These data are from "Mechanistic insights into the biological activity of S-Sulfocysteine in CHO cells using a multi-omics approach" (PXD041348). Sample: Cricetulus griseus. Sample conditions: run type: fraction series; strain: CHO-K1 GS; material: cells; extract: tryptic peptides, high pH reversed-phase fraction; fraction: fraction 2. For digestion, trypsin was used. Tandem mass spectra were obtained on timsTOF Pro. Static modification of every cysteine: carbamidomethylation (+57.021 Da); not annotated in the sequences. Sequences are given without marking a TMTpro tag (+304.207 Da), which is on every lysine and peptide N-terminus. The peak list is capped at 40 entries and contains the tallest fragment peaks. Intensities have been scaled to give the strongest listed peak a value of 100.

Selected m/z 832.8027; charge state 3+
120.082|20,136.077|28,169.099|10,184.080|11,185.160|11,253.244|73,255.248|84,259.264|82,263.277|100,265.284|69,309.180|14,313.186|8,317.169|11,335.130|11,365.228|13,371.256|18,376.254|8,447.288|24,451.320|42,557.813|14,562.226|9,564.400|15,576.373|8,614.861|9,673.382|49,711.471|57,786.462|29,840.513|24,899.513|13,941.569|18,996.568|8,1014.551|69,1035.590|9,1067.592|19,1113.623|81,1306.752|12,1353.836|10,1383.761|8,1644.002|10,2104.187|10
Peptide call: AAPEINNVIEEATEFIK, confident, 99%
Chemical formula: C100[13C]14H184N22[15N]4O35
Calculated mass: 2495.3769 Da
Cleavages seen: 11 of 16
Order not fixed by the main ion series: P3-E4, I9-A12
Identified fragments: y1 at 451.320, y2 at 564.400, y3 at 711.471, y4 at 840.513, y5 at 941.569, y9 at 1383.761, b1 at 376.254, b2 at 447.288, b4 at 673.382, b5 at 786.462, b7 at 1014.551, b8 at 1113.623, imm F at 120.082